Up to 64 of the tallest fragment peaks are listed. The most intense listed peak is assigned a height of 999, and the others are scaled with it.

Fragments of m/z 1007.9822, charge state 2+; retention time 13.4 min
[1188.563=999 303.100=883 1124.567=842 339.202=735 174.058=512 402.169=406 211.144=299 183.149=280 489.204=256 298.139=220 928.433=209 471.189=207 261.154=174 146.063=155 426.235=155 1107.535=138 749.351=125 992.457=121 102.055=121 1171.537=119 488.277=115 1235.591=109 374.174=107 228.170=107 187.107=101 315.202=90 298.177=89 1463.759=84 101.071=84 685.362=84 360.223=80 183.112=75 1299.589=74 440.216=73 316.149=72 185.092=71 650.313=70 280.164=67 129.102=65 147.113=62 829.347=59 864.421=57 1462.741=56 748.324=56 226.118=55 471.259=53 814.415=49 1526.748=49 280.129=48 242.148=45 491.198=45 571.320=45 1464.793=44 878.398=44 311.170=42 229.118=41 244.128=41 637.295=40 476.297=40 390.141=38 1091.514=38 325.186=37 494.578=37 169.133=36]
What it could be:
#1 [Acetyl]-MEVSPLQPVNENM[Oxidation]QVNK [firm, 99%]
PTMs: acetylation on the N-terminus and oxidation on M13
Elemental formula: C84H139N23O30S2
Theoretical neutral mass: 2013.9500 Da
Cleavages seen: 13 of 16
Residues the ladder does not order: P5-Q7, N12-M13
Peak annotations:
[1188.563=999(y10) 303.100=883(b2) 1124.567=842(y10-CH4SO) 339.202=735(int PLQ) 174.058=512(b1) 402.169=406(b3) 211.144=299(int PL) 183.149=280(int PL-CO) 489.204=256(b4) 298.139=220(int EVS-H2O) 928.433=209(n/a) 471.189=207(b4-H2O) 261.154=174(y2) 146.063=155(a1) 426.235=155(int SPLQ) 1107.535=138(n/a) 749.351=125(y6) 992.457=121(y8) 102.055=121(imm(E)) 1171.537=119(y10-NH3) 488.277=115(y4) 1235.591=109(n/a) 374.174=107(a3) 228.170=107(n/a) 187.107=101(int VS) 315.202=90(n/a) 298.177=89(int SPL) 1463.759=84(n/a) 101.071=84(imm(Q)) 685.362=84(y6-CH4SO) 360.223=80(y3) 183.112=75(n/a) 1299.589=74(y11-NH3) 440.216=73(int PVNE) 316.149=72(int EVS) 185.092=71(int SP) 650.313=70(y11-NH3 2+) 280.164=67(int SPL-H2O) 129.102=65(y1-H2O) 147.113=62(y1) 829.347=59(n/a) 864.421=57(n/a) 1462.741=56(n/a) 748.324=56(n/a) 226.118=55(int QP) 471.259=53(y4-NH3) 814.415=49(n/a) 1526.748=49(y13) 280.129=48(n/a) 242.148=45(int LQ) 491.198=45(n/a) 571.320=45(y5-CH4SO) 1464.793=44(n/a) 878.398=44(y7) 311.170=42(int PVN) 229.118=41(int EV) 244.128=41(y2-NH3) 637.295=40(n/a) 476.297=40(n/a) 390.141=38(int NM[Oxidation]Q) 1091.514=38(y9) 325.186=37(int QPV) 494.578=37(n/a) 169.133=36(n/a)]

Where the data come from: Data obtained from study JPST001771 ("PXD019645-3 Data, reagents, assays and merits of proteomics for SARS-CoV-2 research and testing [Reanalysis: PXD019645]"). Conditions of this sample: material: cells. Digestion enzyme: trypsin. These spectra were measured on Orbitrap Fusion Lumos.